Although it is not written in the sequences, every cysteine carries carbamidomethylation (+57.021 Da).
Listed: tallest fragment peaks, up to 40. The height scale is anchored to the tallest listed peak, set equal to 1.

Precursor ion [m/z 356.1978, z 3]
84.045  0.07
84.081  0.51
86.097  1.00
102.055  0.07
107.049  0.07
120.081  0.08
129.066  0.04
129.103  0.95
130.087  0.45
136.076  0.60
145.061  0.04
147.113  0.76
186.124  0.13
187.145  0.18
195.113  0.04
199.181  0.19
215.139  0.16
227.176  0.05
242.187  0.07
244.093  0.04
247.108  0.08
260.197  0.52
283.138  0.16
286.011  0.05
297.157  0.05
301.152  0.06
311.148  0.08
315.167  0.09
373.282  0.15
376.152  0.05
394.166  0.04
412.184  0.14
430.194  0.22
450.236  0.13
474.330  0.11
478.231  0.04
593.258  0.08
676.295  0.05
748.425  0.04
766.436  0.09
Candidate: N(deam)GKEYTIIK - 99%
Error: +0.9 ppm | Bond coverage: 6 of 8 | Measured neutral mass: 1065.572 Da | Order not fixed by the main ion series: N1-K3
Fragment assignments:
84.045  0.07 immonium E-H2O
84.081  0.51 immonium K-NH3
86.097  1.00 immonium L/I
102.055  0.07 immonium E
107.049  0.07 ?
120.081  0.08 ?
129.066  0.04 ?
129.103  0.95 y1-H2O
130.087  0.45 y1-NH3
136.076  0.60 immonium Y
145.061  0.04 a2
147.113  0.76 y1
186.124  0.13 internal-GK
187.145  0.18 y3²⁺
195.113  0.04 ?
199.181  0.19 internal-II-CO
215.139  0.16 internal-TI
227.176  0.05 internal-II
242.187  0.07 y2-H2O
244.093  0.04 ?
247.108  0.08 ?
260.197  0.52 y2
283.138  0.16 b3-H2O
286.011  0.05 ?
297.157  0.05 internal-GKE-H2O
301.152  0.06 b3
311.148  0.08 ?
315.167  0.09 internal-GKE
373.282  0.15 y3
376.152  0.05 internal-EYT-H2O
394.166  0.04 internal-EYT
412.184  0.14 b4-H2O
430.194  0.22 b4
450.236  0.13 ?
474.330  0.11 y4
478.231  0.04 internal-GKEY
593.258  0.08 b5
676.295  0.05 b6-H2O
748.425  0.04 y6-H2O
766.436  0.09 y6

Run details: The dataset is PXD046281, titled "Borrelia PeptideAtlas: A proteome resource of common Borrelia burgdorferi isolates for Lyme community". Taxonomy: Borreliella burgdorferi. Experimental condition: run type: fraction series; strain: B31-5A4; extract: total proteome, high pH reversed-phase fractionation; fraction: fraction 12.